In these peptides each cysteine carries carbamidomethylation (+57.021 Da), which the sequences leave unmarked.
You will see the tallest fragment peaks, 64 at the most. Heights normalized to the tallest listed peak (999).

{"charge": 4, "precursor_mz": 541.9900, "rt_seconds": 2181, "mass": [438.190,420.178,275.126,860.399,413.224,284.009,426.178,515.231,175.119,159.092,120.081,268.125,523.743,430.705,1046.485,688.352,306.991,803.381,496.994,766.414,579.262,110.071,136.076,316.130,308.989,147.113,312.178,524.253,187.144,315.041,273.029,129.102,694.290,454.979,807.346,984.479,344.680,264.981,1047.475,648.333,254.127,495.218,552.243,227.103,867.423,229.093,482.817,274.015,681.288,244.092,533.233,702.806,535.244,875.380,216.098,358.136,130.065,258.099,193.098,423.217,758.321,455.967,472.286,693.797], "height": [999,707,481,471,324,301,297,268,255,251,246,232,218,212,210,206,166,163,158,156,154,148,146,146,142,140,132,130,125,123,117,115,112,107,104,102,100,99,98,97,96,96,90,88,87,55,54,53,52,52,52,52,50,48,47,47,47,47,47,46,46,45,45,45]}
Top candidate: HHYPPENNEWGDFQTHR via the M+1 peak
Assignment confidence: 0.90
Modified residues: none
Molecular formula: C96H126N30O29
Explained intensity: 68%
Bonds covered: 12 of 16
Species: Homo sapiens
Measured neutral mass: 2163.931 Da (M+1 peak)
Peak annotations: 110.071 (H immonium), 120.081 (F immonium), 136.076 (Y immonium), 159.092 (W immonium), 175.119 (y1), 216.098 (internal EN-CO), 227.103 (internal PE), 229.093 (internal NN), 244.092 (internal EN), 268.125 (b4(2+)), 275.126 (b2), 312.178 (y2), 316.130 (internal EW), 344.680 (y5(2+)), 358.136 (internal ENN), 413.224 (y3), 420.178 (b3-H2O), 430.705 (y7(2+)), 438.190 (b3), 495.218 (b8(2+)), 515.231 (y8-NH3(2+)), 523.743 (y8(2+)), 524.253 (y4-NH3), 535.244 (b4), 552.243 (internal PPENN), 579.262 (y9-H2O(2+)), 681.288 (b11(2+)), 688.352 (y5), 693.797 (y11-NH3(2+)), 758.321 (y12-NH3(2+)), 803.381 (y6), 860.399 (y7), 875.380 (b7), 1046.485 (y8)

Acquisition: This one is from Homo sapiens. Digested with trypsin. Precursor fragmentation: HCD.